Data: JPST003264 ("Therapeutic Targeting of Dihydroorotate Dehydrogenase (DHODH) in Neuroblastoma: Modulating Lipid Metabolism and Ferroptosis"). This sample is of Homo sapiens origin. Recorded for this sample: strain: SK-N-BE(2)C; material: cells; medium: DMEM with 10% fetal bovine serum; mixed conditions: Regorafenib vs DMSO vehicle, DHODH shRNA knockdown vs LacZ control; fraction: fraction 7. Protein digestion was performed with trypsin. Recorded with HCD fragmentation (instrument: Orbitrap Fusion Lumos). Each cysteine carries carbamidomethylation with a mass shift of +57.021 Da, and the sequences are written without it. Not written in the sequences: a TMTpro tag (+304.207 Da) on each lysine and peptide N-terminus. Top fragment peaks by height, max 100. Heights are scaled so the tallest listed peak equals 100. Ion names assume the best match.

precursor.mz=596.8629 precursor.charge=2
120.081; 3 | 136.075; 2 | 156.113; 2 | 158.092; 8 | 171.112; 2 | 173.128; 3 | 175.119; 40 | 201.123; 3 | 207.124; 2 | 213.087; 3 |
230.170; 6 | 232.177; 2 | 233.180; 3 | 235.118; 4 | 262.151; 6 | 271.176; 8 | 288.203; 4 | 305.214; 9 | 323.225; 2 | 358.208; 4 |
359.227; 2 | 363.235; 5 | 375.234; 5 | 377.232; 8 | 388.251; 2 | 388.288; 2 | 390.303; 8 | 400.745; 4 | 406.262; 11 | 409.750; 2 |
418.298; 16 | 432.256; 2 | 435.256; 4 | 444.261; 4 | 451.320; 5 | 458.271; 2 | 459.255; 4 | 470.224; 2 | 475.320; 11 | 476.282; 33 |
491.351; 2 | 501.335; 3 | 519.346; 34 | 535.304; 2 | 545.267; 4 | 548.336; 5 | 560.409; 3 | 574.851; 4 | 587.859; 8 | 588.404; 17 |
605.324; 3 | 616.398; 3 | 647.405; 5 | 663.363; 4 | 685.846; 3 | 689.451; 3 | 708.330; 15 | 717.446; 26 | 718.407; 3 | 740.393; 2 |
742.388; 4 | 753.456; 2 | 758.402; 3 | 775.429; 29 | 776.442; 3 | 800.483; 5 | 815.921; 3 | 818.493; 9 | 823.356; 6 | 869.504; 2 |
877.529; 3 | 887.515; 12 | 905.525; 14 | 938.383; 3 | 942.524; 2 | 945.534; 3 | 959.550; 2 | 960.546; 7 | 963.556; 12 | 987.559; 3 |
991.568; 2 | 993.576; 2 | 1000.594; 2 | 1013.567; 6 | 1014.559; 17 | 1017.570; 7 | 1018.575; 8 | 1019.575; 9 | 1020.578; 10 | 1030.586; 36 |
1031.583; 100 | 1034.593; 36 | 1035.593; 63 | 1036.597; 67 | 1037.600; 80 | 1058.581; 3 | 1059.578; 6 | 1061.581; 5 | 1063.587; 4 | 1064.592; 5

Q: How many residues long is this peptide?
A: Residue count: 8.

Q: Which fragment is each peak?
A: 175.119 is y1; 288.203 is y2; 375.234 is y3; 476.282 is y4; 605.324 is y5; 718.407 is y6; 775.429 is y7; 418.298 is b1; 475.320 is b2; 588.404 is b3; 717.446 is b4; 818.493 is b5; 905.525 is b6; 158.092 is y1-NH3; 271.176 is y2-NH3; 358.208 is y3-NH3; 458.271 is y4-H2O; 459.255 is y4-NH3; 758.402 is y7-NH3; 800.483 is b5-H2O; 887.515 is b6-H2O; 1000.594 is b7-H2O; 390.303 is a1; 560.409 is a3; 689.451 is a4; 877.529 is a6; 587.859 is parent-H2O++; 305.214 is cleaved tag

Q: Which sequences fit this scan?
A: IGLETSLR (confident)

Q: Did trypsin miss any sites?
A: Count: 0.

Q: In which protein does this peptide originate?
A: RuvB-like 2 (RUVBL2, Q9Y230), residues 393 to 400.

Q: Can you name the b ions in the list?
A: b1, b2, b3, b4, b5 and b6.